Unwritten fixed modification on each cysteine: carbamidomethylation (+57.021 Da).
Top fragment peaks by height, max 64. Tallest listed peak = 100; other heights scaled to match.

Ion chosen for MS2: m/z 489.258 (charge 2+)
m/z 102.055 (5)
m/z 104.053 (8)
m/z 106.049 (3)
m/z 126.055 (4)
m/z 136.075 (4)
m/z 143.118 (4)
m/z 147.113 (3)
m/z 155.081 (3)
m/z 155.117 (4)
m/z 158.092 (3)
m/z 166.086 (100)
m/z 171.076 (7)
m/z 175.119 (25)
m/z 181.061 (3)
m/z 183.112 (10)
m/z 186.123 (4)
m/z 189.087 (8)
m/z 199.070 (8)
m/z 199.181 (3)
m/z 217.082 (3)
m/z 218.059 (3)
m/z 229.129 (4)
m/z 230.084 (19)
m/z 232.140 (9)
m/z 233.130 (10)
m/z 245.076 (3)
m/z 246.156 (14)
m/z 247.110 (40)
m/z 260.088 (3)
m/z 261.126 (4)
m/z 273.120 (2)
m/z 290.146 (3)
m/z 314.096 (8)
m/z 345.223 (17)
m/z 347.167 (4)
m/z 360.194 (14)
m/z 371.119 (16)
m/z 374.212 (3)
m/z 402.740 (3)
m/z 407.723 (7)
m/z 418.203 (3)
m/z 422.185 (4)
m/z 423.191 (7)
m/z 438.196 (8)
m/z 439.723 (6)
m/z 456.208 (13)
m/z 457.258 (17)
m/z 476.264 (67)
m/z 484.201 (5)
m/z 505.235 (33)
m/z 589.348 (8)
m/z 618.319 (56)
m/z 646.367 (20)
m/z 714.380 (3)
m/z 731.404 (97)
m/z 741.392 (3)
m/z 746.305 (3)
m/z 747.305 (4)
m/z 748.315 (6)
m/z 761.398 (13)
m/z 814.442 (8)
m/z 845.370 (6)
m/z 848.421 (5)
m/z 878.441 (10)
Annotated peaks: 175.119 (y1 +R), 290.146 (y2 +D), 418.203 (y3 +Q), 505.235 (y4 +S), 618.319 (y5 +L), 731.404 (y6 +I), 878.441 (y7 +M[+15.9949]), 439.723 (y7++), 247.110 (b2 +VM[+15.9949]), 360.194 (b3 +I), 158.092 (y1-NH3), 273.120 (y2-NH3), 714.380 (y6-NH3), 814.442 (y7-CH4SO), 407.723 (y7-CH4SO++), 183.112 (b2-CH4SO), 457.258 (p-CH4SO++), 374.212 (int. M[+15.9949]IL), 104.053 (Imm-M)
Ranking:
1. VM[+15.9949]ILSQDR, probability 99%
Intensity explained: 43%
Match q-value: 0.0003
Neutral mass: 976.501 Da
Order not fixed by the main ion series: none
Likely also present: ESDGIMVAR/2 at m/z 489.24, with 217.082 (b2), 246.156 (y2), 345.223 (y3), 476.264 (y4), 589.348 (y5), 646.367 (y6), 761.398 (y7)

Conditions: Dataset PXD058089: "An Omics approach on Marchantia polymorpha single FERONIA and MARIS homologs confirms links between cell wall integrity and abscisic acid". The sample was obtained from Marchantia polymorpha. Sample details: run type: fraction series; material: thallus with rhizoids; pooled conditions: Tak-1, Tak-2, Mpfer-1, Mpmri-1; extract: strong cation exchange fractionation; fraction: SCX fraction 5. Enzyme: trypsin. Instrument: Q Exactive Plus (fragmentation by HCD).